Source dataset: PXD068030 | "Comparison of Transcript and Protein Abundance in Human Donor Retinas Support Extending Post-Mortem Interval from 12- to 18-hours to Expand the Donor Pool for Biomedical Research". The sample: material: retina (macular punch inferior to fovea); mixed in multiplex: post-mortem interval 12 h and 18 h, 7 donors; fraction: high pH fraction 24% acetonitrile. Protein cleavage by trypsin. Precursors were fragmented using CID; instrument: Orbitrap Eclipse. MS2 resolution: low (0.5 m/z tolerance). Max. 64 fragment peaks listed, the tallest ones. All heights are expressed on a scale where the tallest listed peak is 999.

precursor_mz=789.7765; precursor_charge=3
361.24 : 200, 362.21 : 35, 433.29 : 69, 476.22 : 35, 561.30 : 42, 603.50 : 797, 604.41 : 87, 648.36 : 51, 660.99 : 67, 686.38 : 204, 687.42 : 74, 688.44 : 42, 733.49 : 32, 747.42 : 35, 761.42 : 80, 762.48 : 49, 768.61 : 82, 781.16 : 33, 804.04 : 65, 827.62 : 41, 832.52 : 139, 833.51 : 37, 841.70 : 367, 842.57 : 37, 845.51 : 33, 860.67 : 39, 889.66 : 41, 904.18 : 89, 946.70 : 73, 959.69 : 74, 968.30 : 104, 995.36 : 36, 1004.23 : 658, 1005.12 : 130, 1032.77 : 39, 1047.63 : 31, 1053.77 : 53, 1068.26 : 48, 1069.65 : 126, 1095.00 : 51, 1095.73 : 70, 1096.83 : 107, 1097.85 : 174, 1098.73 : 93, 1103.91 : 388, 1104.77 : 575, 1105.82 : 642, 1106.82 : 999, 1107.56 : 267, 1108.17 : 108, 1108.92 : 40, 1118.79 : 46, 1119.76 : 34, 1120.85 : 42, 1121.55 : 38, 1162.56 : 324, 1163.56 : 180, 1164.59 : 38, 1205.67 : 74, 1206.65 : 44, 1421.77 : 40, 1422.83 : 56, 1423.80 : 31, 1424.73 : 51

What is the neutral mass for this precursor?
It is 2366.308 Da, since (m/z − 1.00728) × 3 gives that value.

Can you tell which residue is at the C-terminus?
Arginine, i.e. R.

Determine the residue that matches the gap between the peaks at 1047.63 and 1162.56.
With a residue mass of 115.03, aspartate (D) matches the gap of 114.93.

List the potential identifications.
1. [+304.2071]-QQSIAGSADSK[+304.2071]PIDVSR, 99%

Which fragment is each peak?
361.24: y3, 362.21: y3 13C, 433.29: b1, 476.22: y4, 561.30: b2, 603.50: y8^2, 648.36: b3, 660.99: y9^2, 686.38: y6, 733.49: a4, 761.42: b4, 762.48: b4 13C, 768.61: y12^2, 804.04: y13^2, 832.52: b5, 833.51: b5 13C, 841.70: b11^2, 860.67: y14^2, 904.18: y15^2, 946.70: b13^2, 968.30: y16^2, 1004.23: b14^2, 1047.63: b8, 1053.77: b15^2, 1118.79: y7, 1119.76: y7 13C, 1162.56: b9, 1163.56: b9 13C, 1205.67: y8, 1206.65: y8 13C